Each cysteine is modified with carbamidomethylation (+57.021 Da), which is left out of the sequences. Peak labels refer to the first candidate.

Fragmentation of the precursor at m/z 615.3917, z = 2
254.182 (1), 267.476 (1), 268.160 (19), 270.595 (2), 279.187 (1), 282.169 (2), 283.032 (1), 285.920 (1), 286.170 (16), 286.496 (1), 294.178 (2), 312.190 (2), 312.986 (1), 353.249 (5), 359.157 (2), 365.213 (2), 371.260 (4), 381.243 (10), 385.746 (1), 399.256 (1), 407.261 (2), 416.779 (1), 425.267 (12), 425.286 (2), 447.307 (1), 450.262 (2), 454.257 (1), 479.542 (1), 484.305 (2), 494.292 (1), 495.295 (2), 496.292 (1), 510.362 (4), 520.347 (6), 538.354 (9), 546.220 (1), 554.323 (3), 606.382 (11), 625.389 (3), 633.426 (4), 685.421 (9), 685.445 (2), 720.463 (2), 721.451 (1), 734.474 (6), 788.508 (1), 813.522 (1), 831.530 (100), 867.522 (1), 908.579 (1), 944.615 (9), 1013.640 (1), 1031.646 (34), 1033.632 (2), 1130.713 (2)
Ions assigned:
mz,ion
294.178,y2
407.261,y3
520.347,y4
633.426,y5
734.474,y6
831.530,y7
944.615,y8
1031.646,y9
1130.713,y10
286.170,b3
399.256,b4
813.522,y7-H2O
1013.640,y9-H2O
268.160,b3-H2O
381.243,b4-H2O
371.260,a4
606.382,prec-H2O(2+)
312.190,internal-IPT
538.354,internal-PTLIL
685.421,internal-PTLILF
Leading candidate: VVSIPTLILFK (99%)
PTMs: none
Bond coverage: 9 of 10
Order not shown by the fragments: F10-K11

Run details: For digestion, trypsin was used.